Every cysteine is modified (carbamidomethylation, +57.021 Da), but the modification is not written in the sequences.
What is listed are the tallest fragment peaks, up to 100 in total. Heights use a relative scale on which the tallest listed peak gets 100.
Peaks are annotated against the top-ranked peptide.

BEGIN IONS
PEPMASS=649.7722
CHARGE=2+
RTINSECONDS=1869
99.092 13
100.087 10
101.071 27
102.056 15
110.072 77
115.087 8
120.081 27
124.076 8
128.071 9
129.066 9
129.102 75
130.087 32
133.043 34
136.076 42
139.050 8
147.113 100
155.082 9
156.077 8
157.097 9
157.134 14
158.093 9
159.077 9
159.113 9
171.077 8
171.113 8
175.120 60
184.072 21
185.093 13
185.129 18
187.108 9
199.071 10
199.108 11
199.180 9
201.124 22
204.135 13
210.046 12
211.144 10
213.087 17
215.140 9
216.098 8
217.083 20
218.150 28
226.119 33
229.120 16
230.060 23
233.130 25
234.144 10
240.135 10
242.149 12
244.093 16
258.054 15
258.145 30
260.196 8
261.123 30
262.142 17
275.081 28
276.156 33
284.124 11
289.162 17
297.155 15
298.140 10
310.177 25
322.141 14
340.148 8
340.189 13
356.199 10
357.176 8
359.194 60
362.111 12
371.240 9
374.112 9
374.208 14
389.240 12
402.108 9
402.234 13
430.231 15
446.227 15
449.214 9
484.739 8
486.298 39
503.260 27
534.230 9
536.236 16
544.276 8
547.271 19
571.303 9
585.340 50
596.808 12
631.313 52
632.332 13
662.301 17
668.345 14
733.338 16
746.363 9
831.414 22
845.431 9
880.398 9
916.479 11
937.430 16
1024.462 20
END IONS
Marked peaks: y1 147.11 | y2 262.14 | y3 359.19 | y4 446.23 | y5 547.27 | y6 662.30 | y7 733.34 | y8 880.40 | y9 937.43 | y10 1024.46 | b2 275.08 | b3 362.11 | y1-H2O 129.10 | y1-NH3 130.09 | b2-NH3 258.05 | b4-NH3 402.11 | a1 133.04 | imm. F 120.08
Candidate peptides:
1) CNSGFADTSPDK 99%
Formula: C52H79N15O22S
Calculated monoisotopic mass: 1297.5245 Da
Precursor error: +4.1 ppm
Intensity explained: 28%
Neutral mass: 1297.530 Da
Order not shown by the fragments: C1-N2

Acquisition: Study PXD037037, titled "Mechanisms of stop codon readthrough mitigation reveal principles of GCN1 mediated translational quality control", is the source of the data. Organisms in this study: Caenorhabditis elegans and Homo sapiens. Proteins were proteolysed with trypsin. The fragmentation method was HCD, and the measurements were made on Q Exactive HF.